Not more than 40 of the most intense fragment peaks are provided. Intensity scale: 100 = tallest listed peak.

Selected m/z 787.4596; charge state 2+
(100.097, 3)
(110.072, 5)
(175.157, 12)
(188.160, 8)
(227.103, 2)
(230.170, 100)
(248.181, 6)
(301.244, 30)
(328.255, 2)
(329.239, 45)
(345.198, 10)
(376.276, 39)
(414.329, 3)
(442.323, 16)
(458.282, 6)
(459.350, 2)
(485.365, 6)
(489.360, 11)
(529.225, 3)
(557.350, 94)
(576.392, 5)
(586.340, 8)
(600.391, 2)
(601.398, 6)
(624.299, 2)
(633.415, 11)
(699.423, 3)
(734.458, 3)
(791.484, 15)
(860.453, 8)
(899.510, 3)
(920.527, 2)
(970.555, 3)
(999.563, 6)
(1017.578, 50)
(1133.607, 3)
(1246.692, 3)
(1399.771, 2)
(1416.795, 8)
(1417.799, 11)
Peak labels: y1 = 376.28 | y2 = 489.36 | y3 = 576.39 | y4 = 633.42 | y5 = 734.46 | y6 = 791.48 | y7 = 920.53 | y8 = 1017.58 | b1 = 329.24 | b2 = 442.32 | b3 = 557.35 | y8-H2O = 999.56 | a1 = 301.24 | a2 = 414.33 | internal PE = 227.10 | internal PEGTGS = 529.23 | cleaved tag = 230.17
Top candidate: [TMT6plex]-VLDPEGTGSIK[TMT6plex] 99%
Molecular formula: C64[13C]8H122N14[15N]2O22; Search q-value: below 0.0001; Protein match: Myosin regulatory light chain 2, skeletal muscle isoform A (mylpfa, O93409); Species: Danio rerio; Measured neutral mass: 1572.905 Da; Stretches of unproven order: none

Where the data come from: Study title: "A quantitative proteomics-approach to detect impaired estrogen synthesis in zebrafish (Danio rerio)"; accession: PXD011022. Organism of origin: Danio rerio. Recorded for this sample: material: testis; time: 21 days exposure. The protease here was trypsin. MS used: Q Exactive.